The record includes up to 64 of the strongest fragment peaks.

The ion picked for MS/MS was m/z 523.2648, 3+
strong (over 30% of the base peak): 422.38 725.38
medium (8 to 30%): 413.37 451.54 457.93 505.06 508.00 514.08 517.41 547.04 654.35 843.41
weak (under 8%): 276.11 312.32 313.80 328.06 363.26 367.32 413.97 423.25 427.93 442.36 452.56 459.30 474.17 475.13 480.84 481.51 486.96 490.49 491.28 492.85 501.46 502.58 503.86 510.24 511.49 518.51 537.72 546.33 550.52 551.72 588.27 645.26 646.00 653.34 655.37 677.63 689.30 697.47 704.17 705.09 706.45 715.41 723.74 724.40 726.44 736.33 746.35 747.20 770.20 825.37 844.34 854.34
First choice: [TMTpro]-EGYAPGTEFHR
Assignment confidence: 99%
Mods: a TMTpro tag on the N-terminus; Matched intensity: 62%; Bonds covered: 7 of 10; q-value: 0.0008; From protein: Caspase-2 (CASP2, P42575); Location: 418-428; Protein's organism: Homo sapiens; Neutral mass: 1566.773 Da; Residues whose order the peaks leave open: E1-G2, F9-R11
Ion assignments:
- y7-H2O++, 413.37
- y7++, 422.38
- y8++, 457.93
- y3, 459.30
- b2, 491.28
- parent-H2O+++, 517.41
- y4, 588.27
- b3, 654.35
- b3 iso1, 655.37
- y5, 689.30
- b4, 725.38
- b4 iso1, 726.44
- y6, 746.35
- y6 iso1, 747.20
- y7, 843.41
- y7 iso1, 844.34

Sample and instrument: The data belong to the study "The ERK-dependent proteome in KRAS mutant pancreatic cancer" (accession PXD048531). The sample was taken from Homo sapiens. The study maps ERK-dependent protein and phosphosite changes in KRAS mutant pancreatic cancer cell lines treated with the selective ERK1/2 inhibitor SCH772984 or DMSO for 1 and 24 h. Each cell line forms one TMTpro 16-plex set (quadruplicates per condition and time), fractionated by high-pH reversed phase and analysed for global proteome and Fe-NTA/TiO2-enriched phosphoproteome. Experimental condition: material: cultured cells; health: pancreatic ductal adenocarcinoma (KRAS mutant); extract: total peptides (global proteome); multiplexed conditions: SCH772984 1 uM vs vehicle (DMSO), 1 h and 24 h; fraction: 8. The peptides result from digestion with trypsin. MS instrument: Orbitrap Fusion Lumos | fragmentation: CID. Fragment masses are of low resolution, good to about 0.5 m/z.